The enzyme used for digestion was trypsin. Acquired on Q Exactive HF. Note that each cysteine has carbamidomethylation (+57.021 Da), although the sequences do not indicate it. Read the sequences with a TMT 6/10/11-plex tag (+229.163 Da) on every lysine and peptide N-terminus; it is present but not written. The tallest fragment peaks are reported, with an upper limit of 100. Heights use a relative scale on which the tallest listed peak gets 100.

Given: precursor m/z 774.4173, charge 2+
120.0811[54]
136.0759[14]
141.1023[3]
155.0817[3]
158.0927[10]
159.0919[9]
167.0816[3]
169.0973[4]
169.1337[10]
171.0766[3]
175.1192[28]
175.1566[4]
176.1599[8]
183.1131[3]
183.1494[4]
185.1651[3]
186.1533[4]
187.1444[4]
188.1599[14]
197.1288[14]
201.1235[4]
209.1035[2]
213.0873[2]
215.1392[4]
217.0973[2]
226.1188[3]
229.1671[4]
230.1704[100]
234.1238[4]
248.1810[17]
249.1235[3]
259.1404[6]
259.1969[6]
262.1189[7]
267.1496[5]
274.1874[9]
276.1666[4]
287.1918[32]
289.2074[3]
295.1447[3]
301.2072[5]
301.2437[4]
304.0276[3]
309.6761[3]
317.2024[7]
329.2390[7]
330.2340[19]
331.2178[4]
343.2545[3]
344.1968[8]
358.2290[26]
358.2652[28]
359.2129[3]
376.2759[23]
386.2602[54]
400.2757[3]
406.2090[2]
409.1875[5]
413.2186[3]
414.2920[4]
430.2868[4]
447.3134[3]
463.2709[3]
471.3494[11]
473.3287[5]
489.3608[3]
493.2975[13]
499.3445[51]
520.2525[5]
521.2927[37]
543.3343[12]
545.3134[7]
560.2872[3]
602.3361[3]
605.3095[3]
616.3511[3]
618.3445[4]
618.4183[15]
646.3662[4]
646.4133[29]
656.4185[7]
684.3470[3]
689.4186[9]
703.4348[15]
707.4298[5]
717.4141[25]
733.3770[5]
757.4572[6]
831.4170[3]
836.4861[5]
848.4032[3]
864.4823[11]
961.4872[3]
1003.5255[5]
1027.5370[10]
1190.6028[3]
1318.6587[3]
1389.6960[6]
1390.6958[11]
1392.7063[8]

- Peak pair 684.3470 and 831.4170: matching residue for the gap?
  Subtraction gives 147.0700, which matches the residue mass of phenylalanine (F) (147.0684).

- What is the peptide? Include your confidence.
  GAYPVFFNFTR [99%]

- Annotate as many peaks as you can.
  y1 at 175.1192; y2 at 276.1666; y5 at 684.3470; y6 at 831.4170; y8 at 1027.5370; y9 at 1190.6028; b1 at 287.1918; b2 at 358.2290; b3 at 521.2927; b4 at 618.3445; b5 at 717.4141; b6 at 864.4823; y1-NH3 at 158.0927; y2-NH3 at 259.1404; y3-NH3 at 406.2090; y4-NH3 at 520.2525; a1 at 259.1969; a2 at 330.2340; a3 at 493.2975; a5 at 689.4186; a6 at 836.4861; internal PVF at 344.1968; internal FFN at 409.1875; internal PVFFN at 605.3095; imm F at 120.0811; imm Y at 136.0759; whole tag at 230.1704